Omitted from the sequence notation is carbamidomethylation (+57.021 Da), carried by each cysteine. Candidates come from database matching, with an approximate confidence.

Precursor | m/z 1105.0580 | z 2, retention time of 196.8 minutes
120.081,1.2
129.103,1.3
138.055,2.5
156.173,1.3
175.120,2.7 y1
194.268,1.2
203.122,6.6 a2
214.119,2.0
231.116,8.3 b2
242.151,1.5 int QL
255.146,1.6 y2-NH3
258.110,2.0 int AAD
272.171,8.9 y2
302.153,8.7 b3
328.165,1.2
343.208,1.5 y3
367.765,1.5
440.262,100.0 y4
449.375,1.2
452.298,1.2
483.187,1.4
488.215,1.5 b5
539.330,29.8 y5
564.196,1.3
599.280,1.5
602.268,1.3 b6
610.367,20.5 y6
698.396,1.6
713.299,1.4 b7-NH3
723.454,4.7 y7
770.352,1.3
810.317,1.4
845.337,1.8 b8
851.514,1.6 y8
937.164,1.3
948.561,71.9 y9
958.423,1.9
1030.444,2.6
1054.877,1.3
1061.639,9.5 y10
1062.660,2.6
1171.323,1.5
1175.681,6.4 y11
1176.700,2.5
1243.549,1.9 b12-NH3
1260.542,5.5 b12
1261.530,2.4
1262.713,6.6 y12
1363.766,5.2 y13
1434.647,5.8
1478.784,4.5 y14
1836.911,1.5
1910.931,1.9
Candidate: MVAADNQDTSNLPQLAVPAPR via the M+1 peak
Conf.: 0.90
Also possible: none
Chemical formula: C93H154N28O32S | Intensity explained: 87% | Cleavages seen: 18 of 20 | From protein: Ankyrin repeat and KH domain-containing protein 1 (ANKHD1, Q8IWZ3) | Position in protein: 2112-2132 | Protein's organism: Homo sapiens | Order not fixed by the main ion series: M1-V2, A4-D5

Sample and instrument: This sample is of Homo sapiens origin. The peptides result from digestion with trypsin. Fragmented using HCD.